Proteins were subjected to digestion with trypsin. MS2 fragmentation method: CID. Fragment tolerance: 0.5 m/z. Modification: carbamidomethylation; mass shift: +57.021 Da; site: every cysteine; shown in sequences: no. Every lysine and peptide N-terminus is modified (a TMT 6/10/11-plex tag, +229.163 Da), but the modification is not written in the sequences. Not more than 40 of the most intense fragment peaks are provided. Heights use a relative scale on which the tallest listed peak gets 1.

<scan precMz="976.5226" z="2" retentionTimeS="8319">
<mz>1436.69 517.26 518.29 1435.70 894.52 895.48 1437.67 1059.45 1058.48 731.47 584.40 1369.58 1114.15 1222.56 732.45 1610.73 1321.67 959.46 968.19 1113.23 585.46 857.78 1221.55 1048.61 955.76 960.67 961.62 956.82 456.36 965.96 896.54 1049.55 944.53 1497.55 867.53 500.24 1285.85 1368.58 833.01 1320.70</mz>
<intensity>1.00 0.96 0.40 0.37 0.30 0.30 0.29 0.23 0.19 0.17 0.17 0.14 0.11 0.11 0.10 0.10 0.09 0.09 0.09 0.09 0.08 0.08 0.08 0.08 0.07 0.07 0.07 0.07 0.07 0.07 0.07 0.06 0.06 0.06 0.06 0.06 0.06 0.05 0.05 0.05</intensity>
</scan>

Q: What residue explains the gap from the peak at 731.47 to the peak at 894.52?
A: The gap amounts to 163.05; the matching residue is tyrosine (Y) at residue mass 163.06.

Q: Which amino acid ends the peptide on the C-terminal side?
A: Arginine, R.

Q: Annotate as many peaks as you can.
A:
  517.26 y5
  1058.48 y10
  1221.55 y11 +Y
  1368.58 y12 +F
  456.36 b2 +LL
  584.40 b3 +Q
  731.47 b4 +F
  894.52 b5 +Y
  1320.70 b9
  1435.70 b10 +D
  500.24 y5-NH3
  944.53 y9-NH3
  518.29 y5 M+1
  585.46 b3 M+1
  732.45 b4 M+1

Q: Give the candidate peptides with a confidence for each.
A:
1. LLQFYPSLEDPASSR, confident, 99%

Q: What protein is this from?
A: Linker for activation of T-cells family member 2 (LAT2, Q9GZY6), residues 80 to 94.

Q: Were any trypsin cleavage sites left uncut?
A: It has none.

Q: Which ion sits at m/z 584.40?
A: The peak at m/z 584.40 is assigned to b3, which represents the first 3 residues (LLQ), charge 1+.